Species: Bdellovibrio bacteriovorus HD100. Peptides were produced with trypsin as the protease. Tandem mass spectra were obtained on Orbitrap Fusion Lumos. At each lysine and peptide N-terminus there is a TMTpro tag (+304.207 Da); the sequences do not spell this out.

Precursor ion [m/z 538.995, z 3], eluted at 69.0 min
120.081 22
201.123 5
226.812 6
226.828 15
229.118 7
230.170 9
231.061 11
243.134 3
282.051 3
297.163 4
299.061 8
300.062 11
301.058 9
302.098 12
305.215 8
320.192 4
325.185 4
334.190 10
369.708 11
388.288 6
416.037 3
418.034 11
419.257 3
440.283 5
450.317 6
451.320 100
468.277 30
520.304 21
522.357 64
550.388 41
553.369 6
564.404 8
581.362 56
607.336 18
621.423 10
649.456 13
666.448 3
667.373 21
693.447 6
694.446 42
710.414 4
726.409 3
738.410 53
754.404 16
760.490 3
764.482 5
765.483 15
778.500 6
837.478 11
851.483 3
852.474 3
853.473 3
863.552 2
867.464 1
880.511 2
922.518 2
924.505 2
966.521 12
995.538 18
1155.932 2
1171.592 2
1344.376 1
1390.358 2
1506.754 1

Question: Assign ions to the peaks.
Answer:
451.320	y1
738.410	b4
550.388	y2
120.081	F immonium
520.304	b2
667.373	b3
649.456	y3
966.521	b6
837.478	b5
305.215	intact tag
778.500	y4
710.414	a4
760.490	y4-H2O
419.257	b1

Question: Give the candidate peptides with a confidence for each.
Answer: NTFAVEVVK
Confidence: confident
Alternatives: none in contention
Probably co-isolated: SNTFVAELK (3+), giving y2 564.404, b3 607.336, y3 693.447, b4 754.404, y4 764.482, b5 853.473, y5 863.552, b6 924.505